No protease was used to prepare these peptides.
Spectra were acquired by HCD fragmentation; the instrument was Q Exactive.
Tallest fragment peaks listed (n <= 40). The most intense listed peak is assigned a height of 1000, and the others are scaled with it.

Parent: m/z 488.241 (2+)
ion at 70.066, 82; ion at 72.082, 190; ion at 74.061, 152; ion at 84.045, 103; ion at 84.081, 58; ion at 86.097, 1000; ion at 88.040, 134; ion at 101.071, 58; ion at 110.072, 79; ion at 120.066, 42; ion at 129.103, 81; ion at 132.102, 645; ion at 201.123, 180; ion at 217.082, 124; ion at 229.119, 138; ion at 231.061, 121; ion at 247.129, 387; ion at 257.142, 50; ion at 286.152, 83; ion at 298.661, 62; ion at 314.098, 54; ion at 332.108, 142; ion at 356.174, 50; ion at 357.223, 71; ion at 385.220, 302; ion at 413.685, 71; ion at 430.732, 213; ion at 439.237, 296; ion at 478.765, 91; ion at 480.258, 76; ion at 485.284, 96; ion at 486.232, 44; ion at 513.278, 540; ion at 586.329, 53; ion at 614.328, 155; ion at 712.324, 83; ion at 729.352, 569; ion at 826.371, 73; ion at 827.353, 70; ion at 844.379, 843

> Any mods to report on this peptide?
None to report.

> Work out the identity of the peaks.
ion	m/z
y1 +L	132.102
y2 +D	247.129
b2 +RE	286.152
b3 +V	385.220
b5 +TQ	614.328
b6 +D	729.352
b7 +D	844.379
y2-H2O	229.119
b5-H2O(2+)	298.661
b6-NH3	712.324
b6-H2O(2+)	356.174
b7-H2O	826.371
b7-NH3	827.353
b7-H2O(2+)	413.685
a3	357.223
a5	586.329
internal VT	201.123
internal DD	231.061
imm V	72.082
imm T	74.061
imm E-H2O	84.045
imm L/I	86.097
imm D	88.040
imm Q	101.071

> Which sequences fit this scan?
REVTQDDL
Certainty: fairly high

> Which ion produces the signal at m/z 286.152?
That peak, m/z 286.152, is b2: the first 2 residues (RE), charge 1+.

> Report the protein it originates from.
Mediator of RNA polymerase II transcription subunit 26 (MED26, O95402), residues 545 to 552.